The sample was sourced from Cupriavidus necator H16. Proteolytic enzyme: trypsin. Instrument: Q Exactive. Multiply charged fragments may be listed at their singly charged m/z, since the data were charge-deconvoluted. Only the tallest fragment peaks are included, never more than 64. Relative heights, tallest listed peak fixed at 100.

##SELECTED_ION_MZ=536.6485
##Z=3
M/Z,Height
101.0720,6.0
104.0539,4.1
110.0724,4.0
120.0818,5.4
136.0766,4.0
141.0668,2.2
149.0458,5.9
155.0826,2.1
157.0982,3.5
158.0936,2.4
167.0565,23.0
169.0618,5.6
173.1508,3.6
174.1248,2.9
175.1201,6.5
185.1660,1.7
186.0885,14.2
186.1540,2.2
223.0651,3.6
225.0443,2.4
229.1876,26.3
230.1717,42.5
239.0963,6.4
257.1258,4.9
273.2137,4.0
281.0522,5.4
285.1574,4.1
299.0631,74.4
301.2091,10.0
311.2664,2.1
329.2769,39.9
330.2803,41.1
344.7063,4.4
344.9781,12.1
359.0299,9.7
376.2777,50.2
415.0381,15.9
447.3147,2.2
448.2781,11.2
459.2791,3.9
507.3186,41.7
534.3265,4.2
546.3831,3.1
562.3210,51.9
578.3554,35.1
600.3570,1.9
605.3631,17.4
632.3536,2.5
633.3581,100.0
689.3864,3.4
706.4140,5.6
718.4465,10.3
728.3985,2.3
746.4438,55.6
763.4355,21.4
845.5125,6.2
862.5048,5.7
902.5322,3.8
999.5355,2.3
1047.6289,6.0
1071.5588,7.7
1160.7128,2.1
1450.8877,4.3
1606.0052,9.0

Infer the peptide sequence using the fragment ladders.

From precursor m/z 536.6485 and charge 3+, the neutral mass comes to 1606.924 Da.

From the C-terminus, the y series, with water plus one proton (19.018) as its origin:
y1 376.2777: +357.2599 = K(+229.16)
y2 507.3186: +131.0409 = M
y3 578.3554: +71.0368 = A
y4 706.4140: +128.0586 = Q
y5 763.4355: +57.0215 = G
y6 862.5048: +99.0693 = V
Spacing between the final y ion and MH+: 745.43 = a gap, left open

b ions read from the N-terminal end; the starting point is a proton (1.007):
b1 301.2091: +300.2018 = A with the terminal +229.16
b2 448.2781: +147.0690 = F
b3 562.3210: +114.0429 = N
b4 633.3581: +71.0371 = A
b5 746.4438: +113.0857 = L/I
b6 845.5125: +99.0687 = V
b7 902.5322: +57.0197 = G

The match is [+229.1629]-AFNALVGQAMK[+229.1629] (calculated mass 1606.927 Da). Caveat: nothing in these steps tells L from I.

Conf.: almost certain
Fragment ions:
  633.36 b4
  746.44 b5
  562.32 b3
  376.28 y1
  230.17 intact tag
  507.32 y2
  578.36 y3
  763.44 y5
  605.36 a4
  186.09 int. NA
  448.28 b2
  718.45 a5
  301.21 b1
  845.51 b6
  101.07 immonium Q
  862.50 y6
  706.41 y4
  120.08 immonium F
  257.13 int. GQA
  534.33 a3
  104.05 immonium M
  285.16 int. VGQ
  273.21 a1
  902.53 b7
  157.10 int. VG
  689.39 y4-17
  158.09 int. NA-28